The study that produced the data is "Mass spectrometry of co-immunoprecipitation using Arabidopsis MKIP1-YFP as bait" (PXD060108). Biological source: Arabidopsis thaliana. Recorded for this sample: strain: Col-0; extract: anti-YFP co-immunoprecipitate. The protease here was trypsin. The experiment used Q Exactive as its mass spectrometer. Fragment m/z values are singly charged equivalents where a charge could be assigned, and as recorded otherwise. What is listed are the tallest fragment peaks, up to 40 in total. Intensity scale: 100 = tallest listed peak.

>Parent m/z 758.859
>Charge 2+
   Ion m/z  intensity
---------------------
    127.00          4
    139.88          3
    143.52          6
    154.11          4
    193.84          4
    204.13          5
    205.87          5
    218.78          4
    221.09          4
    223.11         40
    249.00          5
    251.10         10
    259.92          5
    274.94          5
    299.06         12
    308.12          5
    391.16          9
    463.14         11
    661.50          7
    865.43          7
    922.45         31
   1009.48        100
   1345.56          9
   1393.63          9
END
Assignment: SYGTVSGSSSATEVGK [probable, 90%]
Modified residues: none; Elemental formula: C62H101N17O27; Share of listed intensity explained: 70%; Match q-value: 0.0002; Measured neutral mass: 1515.703 Da; Order not shown by the fragments: S1-Y2, T4-V5, S8-V14, G15-K16
Identified fragments: 204.13 = y2, 221.09 = internal-YG, 223.11 = a2, 251.10 = b2, 308.12 = b3, 391.16 = b4-H2O, 865.43 = y9, 922.45 = y10, 1009.48 = y11